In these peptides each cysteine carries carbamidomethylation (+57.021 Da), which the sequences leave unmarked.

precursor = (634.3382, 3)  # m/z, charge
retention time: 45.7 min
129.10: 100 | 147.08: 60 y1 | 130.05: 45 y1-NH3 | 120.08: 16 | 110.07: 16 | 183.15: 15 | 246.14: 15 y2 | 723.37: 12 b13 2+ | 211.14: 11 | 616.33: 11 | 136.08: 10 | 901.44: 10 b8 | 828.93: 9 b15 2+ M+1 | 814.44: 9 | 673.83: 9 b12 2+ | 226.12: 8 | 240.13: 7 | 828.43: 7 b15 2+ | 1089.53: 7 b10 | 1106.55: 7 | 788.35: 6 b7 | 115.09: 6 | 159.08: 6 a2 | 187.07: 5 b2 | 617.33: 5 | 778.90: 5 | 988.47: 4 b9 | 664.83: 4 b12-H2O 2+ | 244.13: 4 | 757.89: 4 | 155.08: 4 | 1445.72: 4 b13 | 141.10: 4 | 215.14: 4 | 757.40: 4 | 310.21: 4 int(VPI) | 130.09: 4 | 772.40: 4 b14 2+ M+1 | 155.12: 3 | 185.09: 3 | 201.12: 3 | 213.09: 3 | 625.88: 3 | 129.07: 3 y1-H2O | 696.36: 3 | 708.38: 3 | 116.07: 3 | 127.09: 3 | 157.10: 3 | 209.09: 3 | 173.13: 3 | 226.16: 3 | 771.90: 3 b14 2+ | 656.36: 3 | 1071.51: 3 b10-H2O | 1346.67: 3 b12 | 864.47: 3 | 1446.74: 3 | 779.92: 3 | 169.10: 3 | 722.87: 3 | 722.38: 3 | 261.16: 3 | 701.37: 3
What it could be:
#1 DASQRTEISTKEVPIVQ [high]
Formula: C80H137N23O30 | Explained intensity: 41% | Cleavages seen: 10 of 16 | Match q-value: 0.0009 | Protein match: Band 4.1-like protein 2 (EPB41L2, O43491) | Organism: Homo sapiens | Precursor neutral mass: 1899.993 Da | Residues the ladder does not order: D1-A2, S3-E7, K11-E12

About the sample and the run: The sample was prepared from Homo sapiens. Conditions of this sample: strain: BT245; material: cells; genotype: H3K27M knockout (mutant H3F3A allele disrupted); health: diffuse midline glioma, H3K27-altered; treatment: untreated; medium: tumour stem medium; extract: HLA class I immunoprecipitation (W6/32). No protease digestion was performed before the peptides were measured. For these measurements the instrument was Orbitrap Exploris 480 and fragmentation was done by HCD.